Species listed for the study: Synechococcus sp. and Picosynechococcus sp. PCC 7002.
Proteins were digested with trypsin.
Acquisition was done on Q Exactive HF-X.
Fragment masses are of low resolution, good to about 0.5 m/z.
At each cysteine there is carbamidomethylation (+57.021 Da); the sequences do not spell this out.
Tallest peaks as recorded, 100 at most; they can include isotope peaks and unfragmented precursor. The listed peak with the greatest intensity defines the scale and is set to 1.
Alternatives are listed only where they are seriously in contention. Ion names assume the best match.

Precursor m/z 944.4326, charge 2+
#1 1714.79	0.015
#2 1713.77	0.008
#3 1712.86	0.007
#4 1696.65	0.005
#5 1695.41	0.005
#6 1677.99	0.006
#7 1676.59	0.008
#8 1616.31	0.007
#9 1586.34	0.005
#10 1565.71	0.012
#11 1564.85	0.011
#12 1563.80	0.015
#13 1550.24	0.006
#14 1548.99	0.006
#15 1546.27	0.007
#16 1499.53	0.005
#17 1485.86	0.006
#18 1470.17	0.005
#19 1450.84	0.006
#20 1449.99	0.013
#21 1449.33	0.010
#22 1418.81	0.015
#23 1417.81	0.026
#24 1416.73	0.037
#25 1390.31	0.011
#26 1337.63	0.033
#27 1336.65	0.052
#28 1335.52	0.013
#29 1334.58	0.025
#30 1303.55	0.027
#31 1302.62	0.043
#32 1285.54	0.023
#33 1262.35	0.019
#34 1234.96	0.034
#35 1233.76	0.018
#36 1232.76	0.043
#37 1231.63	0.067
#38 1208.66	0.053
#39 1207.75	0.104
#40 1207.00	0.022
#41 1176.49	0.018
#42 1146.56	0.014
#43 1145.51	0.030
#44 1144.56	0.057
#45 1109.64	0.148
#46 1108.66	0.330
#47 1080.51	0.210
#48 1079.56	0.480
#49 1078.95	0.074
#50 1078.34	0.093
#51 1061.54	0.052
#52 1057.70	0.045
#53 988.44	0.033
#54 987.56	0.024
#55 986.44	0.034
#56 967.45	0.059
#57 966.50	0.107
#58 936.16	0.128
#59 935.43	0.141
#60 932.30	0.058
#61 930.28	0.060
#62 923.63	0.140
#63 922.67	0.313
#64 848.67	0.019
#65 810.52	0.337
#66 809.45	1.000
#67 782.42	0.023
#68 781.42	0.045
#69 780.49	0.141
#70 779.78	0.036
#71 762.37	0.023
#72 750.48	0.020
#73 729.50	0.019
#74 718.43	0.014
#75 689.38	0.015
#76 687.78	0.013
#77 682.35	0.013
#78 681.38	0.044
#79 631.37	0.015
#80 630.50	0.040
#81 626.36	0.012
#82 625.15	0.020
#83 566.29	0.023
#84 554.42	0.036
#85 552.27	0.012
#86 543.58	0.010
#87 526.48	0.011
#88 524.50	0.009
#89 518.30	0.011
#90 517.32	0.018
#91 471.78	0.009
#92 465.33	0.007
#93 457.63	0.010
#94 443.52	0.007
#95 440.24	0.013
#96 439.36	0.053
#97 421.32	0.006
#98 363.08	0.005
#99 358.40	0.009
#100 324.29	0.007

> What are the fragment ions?
439.36 is y3 | 440.24 is y3 isotope | 554.42 is y4 | 681.38 is b5 | 682.35 is b5 isotope | 762.37 is b6-H2O | 780.49 is b6 | 781.42 is b6 isotope | 809.45 is y7 | 810.52 is y7 isotope | 922.67 is y8 | 923.63 is y8 isotope | 935.43 is parent-H2O^2 | 966.50 is b7 | 967.45 is b7 isotope | 1061.54 is b8-H2O | 1079.56 is b8 | 1080.51 is b8 isotope | 1108.66 is y9 | 1109.64 is y9 isotope | 1207.75 is y10 | 1208.66 is y10 isotope | 1334.58 is b11 | 1335.52 is b11 isotope | 1336.65 is y11 | 1337.63 is y11 isotope

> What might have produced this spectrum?
CYDLEVWLPSADTYR
Probability correct: 99%

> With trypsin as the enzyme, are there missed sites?
No site was missed.